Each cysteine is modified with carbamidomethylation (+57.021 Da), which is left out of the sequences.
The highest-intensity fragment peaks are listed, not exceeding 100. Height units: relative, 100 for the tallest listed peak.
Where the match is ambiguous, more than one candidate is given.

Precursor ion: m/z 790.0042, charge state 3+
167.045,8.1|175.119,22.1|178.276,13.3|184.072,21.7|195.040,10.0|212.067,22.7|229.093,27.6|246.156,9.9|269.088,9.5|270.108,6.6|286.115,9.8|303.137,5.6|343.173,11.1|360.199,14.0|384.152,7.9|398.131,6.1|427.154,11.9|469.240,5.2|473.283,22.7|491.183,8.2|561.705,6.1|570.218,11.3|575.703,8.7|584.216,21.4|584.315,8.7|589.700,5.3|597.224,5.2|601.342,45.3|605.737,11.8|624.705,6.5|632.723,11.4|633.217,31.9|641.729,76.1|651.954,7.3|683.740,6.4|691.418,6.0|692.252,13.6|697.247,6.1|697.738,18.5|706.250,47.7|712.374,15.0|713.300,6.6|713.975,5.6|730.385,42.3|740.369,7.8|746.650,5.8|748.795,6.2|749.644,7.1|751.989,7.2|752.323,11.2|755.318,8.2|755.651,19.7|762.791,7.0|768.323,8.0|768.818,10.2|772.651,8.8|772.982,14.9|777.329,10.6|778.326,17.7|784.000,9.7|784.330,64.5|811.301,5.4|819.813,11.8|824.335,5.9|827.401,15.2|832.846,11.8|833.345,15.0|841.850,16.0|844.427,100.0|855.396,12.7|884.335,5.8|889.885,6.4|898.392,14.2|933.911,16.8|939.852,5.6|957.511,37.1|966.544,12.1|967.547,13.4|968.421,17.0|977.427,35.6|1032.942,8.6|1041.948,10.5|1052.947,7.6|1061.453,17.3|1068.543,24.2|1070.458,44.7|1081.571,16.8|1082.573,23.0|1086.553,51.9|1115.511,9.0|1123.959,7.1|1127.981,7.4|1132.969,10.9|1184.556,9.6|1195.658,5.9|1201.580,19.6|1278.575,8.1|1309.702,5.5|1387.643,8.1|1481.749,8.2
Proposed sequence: NNGESAIEQGEDEINEQLNAR with a calcium ion in place of two protons (+37.947 Da); the site is not settled, 0.90
Protein match: DNA replication licensing factor MCM2 (MCM2, P29469); Position in protein: 721-741
Peak identities: 175.119 is y1; 212.067 is b2-NH3; 229.093 is b2; 246.156 is y2; 269.088 is b3-NH3; 286.115 is b3; 343.173 is y3-NH3; 360.199 is y3; 398.131 is b4-NH3; 473.283 is y4; 584.315 is y5-NH3; 601.342 is y5; 712.374 is y6-H2O; 713.975 is y19+++; 730.385 is y6; 751.989 is y20+++; 752.323 is y20+++ M+1; 784.000 is prec-H2O+++; 784.330 is prec-NH3+++; 827.401 is y7-NH3; 832.846 is y14-H2O++; 833.345 is y14-NH3++; 841.850 is y14++; 844.427 is y7; 889.885 is y15-NH3++; 898.392 is y15++; 933.911 is y16++; 957.511 is y8; 968.421 is y17-H2O++; 977.427 is y17++; 1032.942 is y18-H2O++; 1041.948 is y18++; 1061.453 is y19-H2O++; 1068.543 is y9-H2O; 1070.458 is y19++; 1086.553 is y9; 1184.556 is y10-NH3; 1201.580 is y10; 1387.643 is y12

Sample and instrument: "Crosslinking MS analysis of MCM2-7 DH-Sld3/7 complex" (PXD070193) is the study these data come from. The analysed material came from Saccharomyces cerevisiae. Conditions of this sample: run type: fraction series; material: purified MCM2-7 double hexamer-Sld3/Sld7 protein complex; treatment: BS3 crosslinking; dose: 5 mM BS3; extract: tryptic peptides, size exclusion enriched crosslinked peptides; fraction: SEC fraction 10. Proteins were proteolysed with trypsin. Instrument: Orbitrap Fusion Lumos.